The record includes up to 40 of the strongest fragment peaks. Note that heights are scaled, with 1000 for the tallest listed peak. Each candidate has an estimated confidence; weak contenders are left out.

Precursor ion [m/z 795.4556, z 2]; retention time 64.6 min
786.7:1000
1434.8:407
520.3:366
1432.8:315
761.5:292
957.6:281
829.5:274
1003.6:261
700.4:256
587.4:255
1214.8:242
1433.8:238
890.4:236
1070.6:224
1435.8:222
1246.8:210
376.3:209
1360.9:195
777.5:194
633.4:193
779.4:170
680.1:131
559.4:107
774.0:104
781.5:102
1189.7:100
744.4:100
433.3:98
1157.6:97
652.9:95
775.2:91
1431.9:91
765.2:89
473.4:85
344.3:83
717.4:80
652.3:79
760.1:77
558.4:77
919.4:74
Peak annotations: 376.3 (y1 +K[+229.1629]), 433.3 (y2 +G), 520.3 (y3 +S), 633.4 (y4 +I), 761.5 (y5 +Q), 890.4 (y6 +E), 1003.6 (y7 +L), 1189.7 (y8 +W), 1246.8 (y9 +G), 344.3 (b1 +[+229.1629]-N), 587.4 (b3 +GW), 700.4 (b4 +L), 829.5 (b5 +E), 957.6 (b6 +Q), 1070.6 (b7 +I), 1157.6 (b8 +S), 559.4 (a3), 786.7 (precursor-H2O^2)
Putative peptide: [+229.1629]-NGWLEQISGK[+229.1629] 99%
PTMs: a TMT 6/10/11-plex tag on the N-terminus and a TMT 6/10/11-plex tag on K10; Share of listed intensity explained: 58%; Backbone bonds with an ion: 9 of 9; Neutral mass: 1588.897 Da; Residues whose order the peaks leave open: none

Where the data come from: Material from Mus musculus was analysed. Conditions of this sample: strain: embryonic stem cells; material: cells; extract: CAPTURE2.0 biotin pull-down (biotinylated dCas9 with MIR-targeting sgRNAs). Digest: trypsin. Instrument: Orbitrap Eclipse; fragmentation: CID. Fragment masses are of low resolution, good to about 0.5 m/z.